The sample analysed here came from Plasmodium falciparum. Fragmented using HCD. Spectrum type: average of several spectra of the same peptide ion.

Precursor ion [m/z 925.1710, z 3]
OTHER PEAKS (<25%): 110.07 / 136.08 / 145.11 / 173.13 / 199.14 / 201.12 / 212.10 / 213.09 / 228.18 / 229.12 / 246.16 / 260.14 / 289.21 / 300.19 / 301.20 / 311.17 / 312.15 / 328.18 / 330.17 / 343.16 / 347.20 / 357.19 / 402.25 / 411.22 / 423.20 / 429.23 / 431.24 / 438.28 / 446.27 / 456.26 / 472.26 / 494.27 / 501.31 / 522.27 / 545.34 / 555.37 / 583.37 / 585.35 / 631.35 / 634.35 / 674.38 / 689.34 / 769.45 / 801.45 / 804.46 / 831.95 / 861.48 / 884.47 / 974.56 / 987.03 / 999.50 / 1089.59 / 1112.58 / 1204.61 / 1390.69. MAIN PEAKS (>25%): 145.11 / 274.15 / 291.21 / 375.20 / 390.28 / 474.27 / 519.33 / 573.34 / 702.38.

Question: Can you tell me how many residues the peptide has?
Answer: Peptide length = 21 residues.

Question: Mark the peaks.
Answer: tag ion at 145.11, internal TV-CO at 173.13, internal VV at 199.14, internal TV at 201.12, internal PN at 212.10, internal VE at 229.12, a1 at 246.16, b1 at 274.15, y1 at 291.21, internal TVV at 300.19, internal VPN at 311.17, internal VVE at 328.18, internal DIGG at 343.16, a2 at 347.20, b2-H2O at 357.19, b2 at 375.20, y2 at 390.28, internal TVVE at 429.23, y7++ at 431.24, a3 at 446.27, b3-H2O at 456.26, b3 at 474.27, y3-H2O at 501.31, y3 at 519.33, a4 at 545.34, b4 at 573.34, internal PNVK(itraq4) at 583.37, y4 at 634.35, a5 at 674.38, internal K(itraq4)WDD at 689.34, b5 at 702.38, internal PNVK(itraq4)W at 769.45, b6 at 801.45, y6 at 804.46, y12++ at 831.95, y7 at 861.48, internal PNVK(itraq4)WD at 884.47, y8 at 974.56, y15++ at 987.03, y9 at 1089.59, y10 at 1204.61, y11 at 1390.69

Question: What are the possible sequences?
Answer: (itraq4)-ETVVEVPNVK(itraq4)WDDIGGLDEVK(itraq4)
Confidence: secure, 99%

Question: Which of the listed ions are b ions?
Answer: b1, b2, b3, b4, b5 and b6.

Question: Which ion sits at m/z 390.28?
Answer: mz=390.28; ion=y2; description=the last 2 residues (VK), charge 1+

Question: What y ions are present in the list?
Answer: y1, y2, y3, y4, y6, y7, y8, y9, y10, y11, y12 and y15.